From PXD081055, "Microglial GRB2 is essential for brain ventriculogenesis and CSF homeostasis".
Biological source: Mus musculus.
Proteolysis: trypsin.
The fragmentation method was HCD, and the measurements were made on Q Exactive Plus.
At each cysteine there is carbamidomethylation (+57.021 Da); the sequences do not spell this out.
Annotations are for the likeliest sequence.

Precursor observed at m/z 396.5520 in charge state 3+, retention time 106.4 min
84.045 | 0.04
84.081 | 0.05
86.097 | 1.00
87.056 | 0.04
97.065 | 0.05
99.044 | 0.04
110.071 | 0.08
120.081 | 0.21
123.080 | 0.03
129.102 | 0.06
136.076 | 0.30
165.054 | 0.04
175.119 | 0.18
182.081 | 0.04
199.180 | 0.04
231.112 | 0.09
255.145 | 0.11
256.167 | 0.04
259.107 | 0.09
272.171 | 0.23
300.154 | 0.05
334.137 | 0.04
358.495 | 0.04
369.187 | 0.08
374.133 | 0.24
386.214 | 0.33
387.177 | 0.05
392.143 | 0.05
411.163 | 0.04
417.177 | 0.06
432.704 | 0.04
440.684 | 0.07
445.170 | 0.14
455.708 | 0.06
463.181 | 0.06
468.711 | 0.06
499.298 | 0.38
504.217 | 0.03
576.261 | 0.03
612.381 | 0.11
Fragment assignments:
| m/z | ion |
|---|---|
| 175.119 | y1 |
| 272.171 | y2 |
| 386.214 | y3 |
| 499.298 | y4 |
| 612.381 | y5 |
| 392.143 | b3 |
| 463.181 | b4 |
| 576.261 | b5 |
| 255.145 | y2-NH3 |
| 369.187 | y3-NH3 |
| 259.107 | b2-H2O |
| 374.133 | b3-H2O |
| 445.170 | b4-H2O |
| 300.154 | internal DAL |
| 334.137 | internal FDA |
| 84.045 | imm. E-H2O |
| 86.097 | imm. L/I |
| 87.056 | imm. N |
| 120.081 | imm. F |
Best candidate: EFDALLINPR (prob. 99%)
Modified residues: none | Formula: C54H86N14O16 | Monoisotopic mass: 1186.6346 Da | Mass error: -0.4 ppm | Cleavages seen: 7 of 9 | Organism: Mus musculus